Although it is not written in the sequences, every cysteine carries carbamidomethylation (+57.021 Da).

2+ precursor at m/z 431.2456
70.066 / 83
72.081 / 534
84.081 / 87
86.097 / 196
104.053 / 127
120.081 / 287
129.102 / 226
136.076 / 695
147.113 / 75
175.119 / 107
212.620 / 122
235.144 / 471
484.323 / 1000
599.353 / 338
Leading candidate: VYDPIVR
Match probability: 95%
Mods: none; Molecular formula: C40H64N10O11; Theoretical neutral mass: 860.4756 Da; Mass error: +1.2 ppm; Explained intensity: 79%
What each peak is: 70.066 [immonium P] | 72.081 [immonium V] | 86.097 [immonium L/I] | 136.076 [immonium Y] | 175.119 [y1] | 235.144 [a2] | 484.323 [y4] | 599.353 [y5]

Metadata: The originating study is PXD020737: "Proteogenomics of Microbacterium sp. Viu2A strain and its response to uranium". Sample organism: Microbacterium sp. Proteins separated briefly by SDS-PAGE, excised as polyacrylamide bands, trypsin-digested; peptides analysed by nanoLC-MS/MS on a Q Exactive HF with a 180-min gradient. Recorded for this sample: strain: Viu2A. Digestion of the proteins employed trypsin. Acquisition instrument: Q Exactive HF.